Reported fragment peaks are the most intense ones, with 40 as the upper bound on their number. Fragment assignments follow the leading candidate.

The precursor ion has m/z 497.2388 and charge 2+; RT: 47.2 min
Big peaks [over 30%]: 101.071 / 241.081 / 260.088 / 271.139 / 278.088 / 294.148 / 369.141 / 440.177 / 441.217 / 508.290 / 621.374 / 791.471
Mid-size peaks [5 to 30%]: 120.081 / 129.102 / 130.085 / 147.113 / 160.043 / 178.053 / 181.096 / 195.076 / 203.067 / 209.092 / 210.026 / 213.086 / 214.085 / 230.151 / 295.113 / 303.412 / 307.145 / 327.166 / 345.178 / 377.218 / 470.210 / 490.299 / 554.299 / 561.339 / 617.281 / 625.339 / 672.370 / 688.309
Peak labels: 369.141 (b3) | 441.217 (y3) | 241.081 (b2) | 294.148 (y2) | 101.071 (immonium Q) | 440.177 (b4) | 120.081 (immonium F) | 377.218 (y3-CH4SO) | 129.102 (y1-H2O) | 554.299 (y4) | 147.113 (y1) | 561.339 (y5-CH4SO) | 213.086 (a2) | 625.339 (y5) | 490.299 (y4-CH4SO) | 130.085 (y1-NH3) | 230.151 (y2-CH4SO)
Assignment: [Gln->pyro-Glu]-QEQALFM[Oxidation]K
Estimated probability: 0.99
Modified residues: cyclisation to pyroglutamate on the N-terminus and oxidation on M7 | Formula: C44H68N10O14S | Monoisotopic mass: 992.4637 Da | Share of listed intensity explained: 49% | Backbone bonds with an ion: 6 of 7 | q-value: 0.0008
Further peaks fit a co-eluting peptide: SDGLIGLYR, charge 2, m/z 497.27; its peaks: 203.067 (b2) | 260.088 (b3) | 508.290 (y4) | 621.374 (y5) | 791.471 (y7)

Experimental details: Cleavage enzyme: trypsin. Measured on Q Exactive (HCD).